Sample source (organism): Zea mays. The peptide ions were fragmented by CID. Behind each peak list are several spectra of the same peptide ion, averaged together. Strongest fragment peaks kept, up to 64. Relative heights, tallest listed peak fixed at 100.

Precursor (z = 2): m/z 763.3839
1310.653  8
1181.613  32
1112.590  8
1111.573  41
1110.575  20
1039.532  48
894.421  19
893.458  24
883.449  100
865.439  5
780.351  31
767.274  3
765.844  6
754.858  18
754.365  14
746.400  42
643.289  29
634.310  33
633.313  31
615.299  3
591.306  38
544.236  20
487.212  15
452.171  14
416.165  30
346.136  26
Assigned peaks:
633.31 → y5
746.40 → y6 +I
883.45 → y7 +H
1039.53 → y9 +GV
1110.58 → y10 +A
1181.61 → y11 +A
591.31 → y11^2+
1310.65 → y12 +E
416.17 → b4
487.21 → b5 +A
544.24 → b6 +G
643.29 → b7 +V
780.35 → b8 +H
893.46 → b9 +I
615.30 → y5-H2O
865.44 → y7-H2O
754.37 → prec-H2O^2+
754.86 → prec-NH3^2+
First choice: SQEAAGVHITEVER
Match confidence: 0.99
Modifications: none
Formula: C63H104N20O24
Order not shown by the fragments: S1-Q2, T10-R14